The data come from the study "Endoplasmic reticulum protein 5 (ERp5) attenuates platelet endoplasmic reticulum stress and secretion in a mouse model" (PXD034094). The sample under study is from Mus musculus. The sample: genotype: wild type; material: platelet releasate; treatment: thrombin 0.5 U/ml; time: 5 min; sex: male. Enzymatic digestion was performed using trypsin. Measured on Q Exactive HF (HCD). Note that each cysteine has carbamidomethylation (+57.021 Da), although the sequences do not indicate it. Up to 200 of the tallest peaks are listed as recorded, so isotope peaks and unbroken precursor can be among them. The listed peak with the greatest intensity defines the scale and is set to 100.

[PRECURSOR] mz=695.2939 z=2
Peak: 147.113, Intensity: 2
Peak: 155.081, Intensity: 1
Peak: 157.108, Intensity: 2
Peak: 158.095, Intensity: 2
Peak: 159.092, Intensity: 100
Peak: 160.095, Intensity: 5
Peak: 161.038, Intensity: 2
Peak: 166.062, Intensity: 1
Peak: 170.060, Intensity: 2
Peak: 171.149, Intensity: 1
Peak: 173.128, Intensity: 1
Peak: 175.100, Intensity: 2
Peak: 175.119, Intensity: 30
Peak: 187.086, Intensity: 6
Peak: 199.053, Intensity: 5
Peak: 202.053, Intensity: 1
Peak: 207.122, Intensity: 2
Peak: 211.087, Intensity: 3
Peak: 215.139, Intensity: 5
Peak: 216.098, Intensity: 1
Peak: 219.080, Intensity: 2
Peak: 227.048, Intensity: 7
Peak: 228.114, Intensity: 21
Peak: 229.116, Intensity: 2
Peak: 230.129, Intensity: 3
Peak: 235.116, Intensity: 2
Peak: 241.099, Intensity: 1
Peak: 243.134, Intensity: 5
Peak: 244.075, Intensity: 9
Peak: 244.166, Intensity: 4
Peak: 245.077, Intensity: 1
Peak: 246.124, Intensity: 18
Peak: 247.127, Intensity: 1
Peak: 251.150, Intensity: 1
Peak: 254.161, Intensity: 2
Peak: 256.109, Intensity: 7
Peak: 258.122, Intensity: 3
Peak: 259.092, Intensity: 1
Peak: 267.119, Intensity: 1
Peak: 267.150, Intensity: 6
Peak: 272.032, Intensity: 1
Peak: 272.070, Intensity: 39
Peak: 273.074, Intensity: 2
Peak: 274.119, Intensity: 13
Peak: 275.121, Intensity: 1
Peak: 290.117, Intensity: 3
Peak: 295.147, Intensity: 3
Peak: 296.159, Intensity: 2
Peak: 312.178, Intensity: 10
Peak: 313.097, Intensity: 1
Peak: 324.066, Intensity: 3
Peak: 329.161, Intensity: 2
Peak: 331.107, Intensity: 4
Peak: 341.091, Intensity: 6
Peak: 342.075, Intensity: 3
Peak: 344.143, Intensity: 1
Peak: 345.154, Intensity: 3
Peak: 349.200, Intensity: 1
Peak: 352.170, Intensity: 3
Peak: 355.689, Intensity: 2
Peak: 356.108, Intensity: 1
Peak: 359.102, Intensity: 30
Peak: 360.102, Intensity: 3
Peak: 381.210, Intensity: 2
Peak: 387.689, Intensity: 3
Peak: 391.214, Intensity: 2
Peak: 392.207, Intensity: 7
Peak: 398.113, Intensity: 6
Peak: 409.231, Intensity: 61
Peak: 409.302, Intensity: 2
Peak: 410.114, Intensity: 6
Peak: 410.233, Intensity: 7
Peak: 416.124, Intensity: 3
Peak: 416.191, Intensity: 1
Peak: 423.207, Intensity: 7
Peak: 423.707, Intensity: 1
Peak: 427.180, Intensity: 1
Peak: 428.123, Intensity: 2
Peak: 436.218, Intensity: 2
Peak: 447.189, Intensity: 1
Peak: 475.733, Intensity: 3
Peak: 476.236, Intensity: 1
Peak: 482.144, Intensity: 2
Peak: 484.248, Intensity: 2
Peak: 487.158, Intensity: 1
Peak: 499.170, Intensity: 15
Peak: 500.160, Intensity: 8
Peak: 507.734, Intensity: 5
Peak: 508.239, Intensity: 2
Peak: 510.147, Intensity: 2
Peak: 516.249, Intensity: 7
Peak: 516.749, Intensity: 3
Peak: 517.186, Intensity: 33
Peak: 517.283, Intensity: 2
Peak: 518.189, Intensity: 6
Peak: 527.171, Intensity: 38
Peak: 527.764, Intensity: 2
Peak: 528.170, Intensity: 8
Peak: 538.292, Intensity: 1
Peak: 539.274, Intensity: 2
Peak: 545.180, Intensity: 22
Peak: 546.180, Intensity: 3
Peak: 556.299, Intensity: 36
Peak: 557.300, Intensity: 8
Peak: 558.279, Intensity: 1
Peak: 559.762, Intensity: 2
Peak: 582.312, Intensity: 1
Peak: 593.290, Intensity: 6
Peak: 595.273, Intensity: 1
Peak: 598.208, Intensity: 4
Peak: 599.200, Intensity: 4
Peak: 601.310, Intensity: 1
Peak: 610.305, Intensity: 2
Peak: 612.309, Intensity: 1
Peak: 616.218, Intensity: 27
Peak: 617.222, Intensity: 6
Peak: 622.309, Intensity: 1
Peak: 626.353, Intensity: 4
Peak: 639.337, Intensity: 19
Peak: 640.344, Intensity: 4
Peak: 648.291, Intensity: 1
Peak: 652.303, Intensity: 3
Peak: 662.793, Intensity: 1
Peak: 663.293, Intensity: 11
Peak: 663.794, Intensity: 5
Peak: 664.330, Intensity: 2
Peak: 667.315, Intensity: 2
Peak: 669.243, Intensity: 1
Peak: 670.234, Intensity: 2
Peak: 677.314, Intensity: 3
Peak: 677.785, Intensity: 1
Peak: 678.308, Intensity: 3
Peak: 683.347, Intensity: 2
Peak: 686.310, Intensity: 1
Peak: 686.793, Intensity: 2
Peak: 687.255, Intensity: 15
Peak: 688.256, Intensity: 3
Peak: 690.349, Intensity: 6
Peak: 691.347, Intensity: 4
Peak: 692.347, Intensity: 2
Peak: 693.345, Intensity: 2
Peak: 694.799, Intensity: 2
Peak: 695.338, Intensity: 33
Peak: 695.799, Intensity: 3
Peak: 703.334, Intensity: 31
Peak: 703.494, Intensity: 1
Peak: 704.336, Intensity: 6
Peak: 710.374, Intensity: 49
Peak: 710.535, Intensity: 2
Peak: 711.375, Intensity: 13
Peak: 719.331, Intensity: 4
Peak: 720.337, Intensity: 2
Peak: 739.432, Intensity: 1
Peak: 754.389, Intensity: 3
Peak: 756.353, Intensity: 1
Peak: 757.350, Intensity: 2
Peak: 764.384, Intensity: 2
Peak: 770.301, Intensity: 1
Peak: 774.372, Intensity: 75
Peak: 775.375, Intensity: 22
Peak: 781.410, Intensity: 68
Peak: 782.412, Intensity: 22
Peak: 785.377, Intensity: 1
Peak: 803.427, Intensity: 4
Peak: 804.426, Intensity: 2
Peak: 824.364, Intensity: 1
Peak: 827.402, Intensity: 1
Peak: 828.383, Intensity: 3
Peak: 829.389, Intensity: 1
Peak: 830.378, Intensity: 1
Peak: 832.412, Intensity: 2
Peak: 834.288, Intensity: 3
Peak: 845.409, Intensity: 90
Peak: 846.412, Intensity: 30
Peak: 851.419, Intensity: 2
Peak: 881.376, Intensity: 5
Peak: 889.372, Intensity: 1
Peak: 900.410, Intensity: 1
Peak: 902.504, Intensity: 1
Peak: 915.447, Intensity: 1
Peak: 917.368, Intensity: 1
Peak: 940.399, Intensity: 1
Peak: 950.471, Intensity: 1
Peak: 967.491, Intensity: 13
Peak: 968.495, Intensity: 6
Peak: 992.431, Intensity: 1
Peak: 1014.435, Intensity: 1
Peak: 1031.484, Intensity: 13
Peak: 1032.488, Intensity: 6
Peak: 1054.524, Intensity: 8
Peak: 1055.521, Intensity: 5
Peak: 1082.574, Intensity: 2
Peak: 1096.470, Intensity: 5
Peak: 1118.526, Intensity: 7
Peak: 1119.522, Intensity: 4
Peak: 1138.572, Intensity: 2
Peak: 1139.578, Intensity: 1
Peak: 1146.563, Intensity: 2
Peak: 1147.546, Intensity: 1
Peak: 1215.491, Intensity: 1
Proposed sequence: CQ(-nh3)SWAAM(ox)FPHR
Estimated probability: 90%
Elemental formula: C61H84N18O16S2
Mass error: -1.6 ppm
Bond coverage: 9 of 10
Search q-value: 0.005
Protein match: Plasminogen (Plg, P20918)
Location: 398-408
Observed mass: 1388.573 Da
Marked peaks: 157.108 (y1-H2O), 158.095 (y1-NH3), 159.092 (immonium W), 160.095 (immonium W iso1), 175.119 (y1), 219.080 (int. AM(ox)), 230.129 (int. WA-CO), 244.075 (a2), 245.077 (a2 iso1), 246.124 (int. SW-CO), 247.127 (int. SW-CO iso1), 256.109 (int. SW-H2O), 258.122 (int. WA), 272.070 (b2), 273.074 (b2 iso1), 274.119 (int. SW), 275.121 (int. SW iso1), 290.117 (int. AAM(ox)), 312.178 (y2), 329.161 (int. WAA), 331.107 (a3), 341.091 (b3-H2O), 342.075 (b3-NH3), 345.154 (int. SWA), 352.170 (y5++), 355.689 (y6-CH4SO++), 359.102 (b3), 360.102 (b3 iso1), 387.689 (y6++), 392.207 (y3-NH3), 409.231 (y3), 410.233 (y3 iso1), 416.191 (int. SWAA), 423.207 (y7++), 423.707 (y7++ iso1), 484.248 (y8-CH4SO++), 507.734 (y8-NH3++), 508.239 (y8-NH3++ iso1), 516.249 (y8++), 516.749 (y8++ iso1), 517.186 (a4), 518.189 (a4 iso1), 527.171 (b4-H2O), 527.764 (y9-CH4SO++), 528.170 (b4-H2O iso1), 538.292 (y4-H2O), 539.274 (y4-NH3), 545.180 (b4), 546.180 (b4 iso1), 556.299 (y4), 557.300 (y4 iso1), 559.762 (y9++), 598.208 (b5-H2O), 616.218 (b5), 617.222 (b5 iso1), 639.337 (y5-CH4SO), 640.344 (y5-CH4SO iso1), 663.293 (precursor-CH4SO++), 663.794 (precursor-CH4SO++ iso1), 669.243 (b6-H2O), 670.234 (b6-NH3), 686.310 (y5-NH3), 687.255 (b6), 688.256 (b6 iso1), 703.334 (y5), 704.336 (y5 iso1), 710.374 (y6-CH4SO), 711.375 (y6-CH4SO iso1), 757.350 (y6-NH3), 774.372 (y6), 775.375 (y6 iso1), 781.410 (y7-CH4SO), 782.412 (y7-CH4SO iso1), 828.383 (y7-NH3), 829.389 (y7-NH3 iso1), 834.288 (b7), 845.409 (y7), 846.412 (y7 iso1), 967.491 (y8-CH4SO), 968.495 (y8-CH4SO iso1), 1031.484 (y8), 1032.488 (y8 iso1), 1054.524 (y9-CH4SO), 1055.521 (y9-CH4SO iso1), 1118.526 (y9), 1119.522 (y9 iso1)